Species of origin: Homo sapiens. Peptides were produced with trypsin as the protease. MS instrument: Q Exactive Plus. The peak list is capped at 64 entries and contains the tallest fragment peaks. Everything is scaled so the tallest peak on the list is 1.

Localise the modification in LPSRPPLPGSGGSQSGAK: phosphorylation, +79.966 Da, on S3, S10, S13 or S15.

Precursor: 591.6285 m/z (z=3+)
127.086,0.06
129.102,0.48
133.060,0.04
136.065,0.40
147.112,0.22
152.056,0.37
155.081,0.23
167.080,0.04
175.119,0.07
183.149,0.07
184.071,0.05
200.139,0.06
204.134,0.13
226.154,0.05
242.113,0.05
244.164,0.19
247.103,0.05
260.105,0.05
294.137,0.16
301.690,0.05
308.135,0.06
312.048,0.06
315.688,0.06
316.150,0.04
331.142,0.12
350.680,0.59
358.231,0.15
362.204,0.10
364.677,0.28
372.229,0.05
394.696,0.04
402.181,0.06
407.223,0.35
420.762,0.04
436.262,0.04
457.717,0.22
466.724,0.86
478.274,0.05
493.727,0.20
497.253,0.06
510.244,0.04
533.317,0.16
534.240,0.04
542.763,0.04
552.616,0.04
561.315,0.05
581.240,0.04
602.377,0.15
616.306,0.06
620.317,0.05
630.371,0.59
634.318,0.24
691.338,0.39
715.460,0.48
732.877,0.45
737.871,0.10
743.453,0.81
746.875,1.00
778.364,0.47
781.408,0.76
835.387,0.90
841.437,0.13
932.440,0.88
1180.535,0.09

Ion(s) y11++ at 466.724, y10 at 835.387 and y11 at 932.440: match for S3, no match for S10. For y11++ at 466.724, y10 at 835.387 and y11 at 932.440, S3 gives a match and placement on S13 gives none. The signal assigned to y11++ at 466.724, y10 at 835.387 and y11 at 932.440 is compatible with S3 and not with S15. The site is S3: LPS[Phospho]RPPLPGSGGSQSGAK.

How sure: high, 99%
Fragment assignments: y10 = 835.387; y11 = 932.440; y11++ = 466.724; b7-H3PO4 = 743.453; y17-H3PO4++ = 781.408; b6-H3PO4 = 630.371; y1-H2O = 129.102; y9 = 778.364; y16-H3PO4++ = 732.877; y8 = 691.338; b6++ = 364.677; y7 = 634.318; PG internal = 155.081; y11-H2O++ = 457.717; y1 = 147.112; b5-H3PO4 = 533.317; b7 = 841.437; y4 = 362.204; a2 = 183.149; y2-H2O = 200.139; b6-H3PO4++ = 315.688; PG-CO internal = 127.086; y7-H2O = 616.306; y14++ = 620.317; b7-H3PO4++ = 372.229; PGS internal = 242.113; b4 = 534.240; b5++ = 316.150; b8-H3PO4++ = 420.762; b4-H3PO4 = 436.262